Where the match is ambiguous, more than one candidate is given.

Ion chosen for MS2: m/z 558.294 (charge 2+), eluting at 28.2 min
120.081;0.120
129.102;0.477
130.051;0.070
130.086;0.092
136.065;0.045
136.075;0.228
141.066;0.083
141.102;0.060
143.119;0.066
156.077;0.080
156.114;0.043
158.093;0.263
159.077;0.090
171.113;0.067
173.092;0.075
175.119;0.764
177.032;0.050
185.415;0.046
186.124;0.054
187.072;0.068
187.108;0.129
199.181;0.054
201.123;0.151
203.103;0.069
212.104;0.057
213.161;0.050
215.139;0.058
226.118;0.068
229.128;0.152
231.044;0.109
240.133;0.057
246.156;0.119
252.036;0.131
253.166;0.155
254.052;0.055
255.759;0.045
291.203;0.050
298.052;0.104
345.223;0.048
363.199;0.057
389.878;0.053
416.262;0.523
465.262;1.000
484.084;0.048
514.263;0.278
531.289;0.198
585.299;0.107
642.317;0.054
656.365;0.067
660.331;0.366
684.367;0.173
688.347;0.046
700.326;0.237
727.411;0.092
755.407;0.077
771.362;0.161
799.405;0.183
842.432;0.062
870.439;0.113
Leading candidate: ADLREDAVAR
How sure: strong
Runners-up: nothing close
PTMs: none | Elemental formula: C45H78N16O17 | Explained intensity: 59% | Order not shown by the fragments: A1-D2, L3-R4
Ions assigned: 175.119 -> y1 | 246.156 -> y2 | 345.223 -> y3 | 416.262 -> y4 | 531.289 -> y5 | 660.331 -> y6 | 465.262 -> y8++ | 187.072 -> b2 | 585.299 -> b5 | 700.326 -> b6 | 771.362 -> b7 | 870.439 -> b8 | 158.093 -> y1-NH3 | 229.128 -> y2-NH3 | 514.263 -> y5-NH3 | 642.317 -> y6-H2O | 799.405 -> y7-NH3 | 159.077 -> a2 | 842.432 -> a8 | 143.119 -> internal-AV-CO | 171.113 -> internal-AV

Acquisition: Sample details: material: conidial surface peptides (trypsin shaving); medium: potato dextrose agar. Cleavage enzyme: trypsin. The instrument used was Q Exactive HF.